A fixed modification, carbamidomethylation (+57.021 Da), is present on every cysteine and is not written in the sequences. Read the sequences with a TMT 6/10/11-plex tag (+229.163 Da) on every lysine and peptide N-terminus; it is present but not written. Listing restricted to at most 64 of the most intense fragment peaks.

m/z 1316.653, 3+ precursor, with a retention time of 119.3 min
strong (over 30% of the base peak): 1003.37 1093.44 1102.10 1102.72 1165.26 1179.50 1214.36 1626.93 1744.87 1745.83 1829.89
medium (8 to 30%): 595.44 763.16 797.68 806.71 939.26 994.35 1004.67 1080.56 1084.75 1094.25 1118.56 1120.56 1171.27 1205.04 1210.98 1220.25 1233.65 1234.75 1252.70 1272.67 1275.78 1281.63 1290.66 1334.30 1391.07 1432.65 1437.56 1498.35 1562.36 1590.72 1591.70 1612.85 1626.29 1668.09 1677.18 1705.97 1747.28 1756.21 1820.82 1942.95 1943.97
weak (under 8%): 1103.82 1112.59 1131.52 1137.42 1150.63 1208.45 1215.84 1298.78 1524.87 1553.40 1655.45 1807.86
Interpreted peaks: 1003.37 is b18(2+); 1102.72 is b20(2+); 1179.50 is b22(2+); 1829.89 is b34(2+); 1744.87 is y17; 1626.93 is b30(2+); 1562.36 is b29(2+) or y32-18(2+); 1677.18 is y34(2+) or b31(2+); 1498.35 is b28(2+); 1943.97 is y19 isotope; 1942.95 is y19; 1252.70 is b35(3+); 1756.21 is b33(2+); 1281.63 is y12; 1391.07 is b26(2+); 1590.72 is y15; 1705.97 is b32(2+); 1334.30 is b25(2+); 1004.67 is b8-18; 595.44 is b3 or y6; 1612.85 is b14; 1591.70 is y15 isotope; 1432.65 is b27-18(2+); 1150.63 is y11-17; 1553.40 is b29-18(2+)
Proposed peptide: VEHPN[+0.9840]GTGVLGPHSPPAQPTPGPPDNTLQETGTFPSS
Conf.: 85%
Competing matches: VEHPNGTGVLGPHSPPAQ[+0.9840]PTPGPPDNTLQETGTFPSS (confidence 5%)
The site of the modification is ambiguous.
Molecular formula: C170[13C]4H264N45[15N]O59 | Calculated monoisotopic mass: 3946.9176 Da | Backbone bonds with an ion: 12 of 36 | Residues whose order the peaks leave open: V1-S14, P15-Q18, P19-T20, P21-G22, P23-D25, T27-L28, Q29-E30, T31-G32

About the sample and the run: The sample was taken from Homo sapiens. Sample conditions: run type: fraction series; strain: Jurkat; material: cells; health: T-cell acute lymphoblastic leukemia cell line; time: 4 hours; tmt channels: vehicle (DMSO) x3, ALV1 1 µM, ALV2 1 µM; fraction: 19. The enzyme used for digestion was trypsin. MS instrument: Orbitrap Fusion Lumos | fragmentation: CID. Fragment masses are of low resolution, good to about 0.5 m/z.